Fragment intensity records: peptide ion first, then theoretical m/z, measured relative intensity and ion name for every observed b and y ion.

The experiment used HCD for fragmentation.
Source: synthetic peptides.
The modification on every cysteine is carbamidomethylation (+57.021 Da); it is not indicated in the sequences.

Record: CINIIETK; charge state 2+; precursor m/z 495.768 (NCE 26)
147.113/5 y1
248.160/21 y2
274.122/24 b2
377.203/13 y3
388.165/15 b3
415.753/1 y7^2
490.287/23 y4
501.249/10 b4
603.371/14 y5
614.333/2 b5
717.414/100 y6
743.376/2 b6
830.498/7 y7
844.423/1 b7

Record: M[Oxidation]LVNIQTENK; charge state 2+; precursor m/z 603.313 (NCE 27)
147.113/5 y1
261.127/53 b2
261.156/16 y2
360.195/63 b3
390.198/6 y3
423.719/1 y7^2
473.254/3 y8^2
474.238/11 b4
491.246/24 y4
529.796/1 y9^2
587.322/14 b5
619.305/32 y5
715.381/4 b6
732.389/21 y6
816.428/1 b7
846.432/100 y7
945.500/89 y8
1058.584/9 y9

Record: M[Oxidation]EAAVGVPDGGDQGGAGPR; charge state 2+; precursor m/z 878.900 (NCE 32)
272.172/1 y2
277.085/14 b2
329.193/1 y3
348.122/19 b3
419.159/19 b4
514.273/1 y6
518.228/6 b5
542.244/6 y12^2
575.249/13 b6
591.779/1 y13^2
642.332/13 y7
674.318/6 b7
757.359/1 y8
814.380/1 y9
871.402/19 y10
986.429/3 y11
1083.481/100 y12
1182.550/5 y13
1239.571/33 y14
1338.640/9 y15
1409.677/5 y16
1480.714/2 y17

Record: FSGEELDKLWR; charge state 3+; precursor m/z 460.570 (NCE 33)
175.119/20 y1
235.108/11 b2
292.129/1 b3
301.692/4 y4^2
359.206/4 y5^2
361.198/29 y2
415.748/12 y6^2
421.172/1 b4
474.282/33 y3
480.269/20 y7^2
544.790/11 y8^2
573.301/62 y9^2
602.377/44 y4
616.817/100 y10^2
717.404/58 y5
830.488/35 y6
959.531/24 y7
1088.573/3 y8
1145.595/1 y9

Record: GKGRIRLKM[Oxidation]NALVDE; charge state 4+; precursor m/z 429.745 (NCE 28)
148.060/95 y1
186.124/3 b2
263.087/40 y2
390.901/3 b10^3
414.580/55 b11^3
452.275/97 b12^3
485.298/21 b13^3
523.640/100 b14^3
585.848/12 b10^2
621.367/39 b11^2
677.909/87 b12^2
727.443/10 b13^2

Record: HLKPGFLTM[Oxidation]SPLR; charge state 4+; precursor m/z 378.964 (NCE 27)
175.119/35 y1
193.132/20 y3^2
251.150/52 b2
288.203/29 y2
340.698/12 b6^2
379.245/65 b3
385.256/100 y3
397.240/16 b7^2
447.763/21 b8^2
472.288/33 y4

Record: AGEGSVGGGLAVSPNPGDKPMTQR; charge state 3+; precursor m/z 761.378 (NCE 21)
129.066/4 b2
175.119/1 y1
258.108/6 b3
315.130/6 b4
380.710/4 y6^2
402.162/7 b5
501.230/14 b6
515.261/5 y9^2
558.252/5 b7
572.282/1 y10^2
615.273/3 b8
620.809/11 y11^2
632.318/3 y5
664.325/27 y12^2
672.295/2 b9
713.859/19 y13^2
749.378/32 y14^2
760.413/3 y6
785.379/6 b10
805.920/7 y15^2
834.430/12 y16^2
856.416/7 b11
862.941/24 y17^2
891.452/100 y18^2
940.986/24 y19^2
955.484/4 b12
984.502/9 y20^2
1013.013/13 y21^2
1029.515/1 y9
1042.516/3 b13
1077.534/1 y22^2
1240.610/1 y11
1253.612/1 b15
1327.642/1 y12
1426.711/1 y13

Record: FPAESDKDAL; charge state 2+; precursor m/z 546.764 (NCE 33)
132.102/15 y1
203.139/10 y2
245.128/25 b2
316.166/8 b3
445.208/6 b4
445.698/8 b8^2
446.261/9 y4
473.230/100 y9^2
481.217/7 b9^2
532.240/2 b5
561.288/7 y5
647.267/9 b6
648.320/22 y6
775.362/3 b7
777.362/31 y7
848.400/57 y8
890.389/5 b8
945.452/17 y9
961.426/4 b9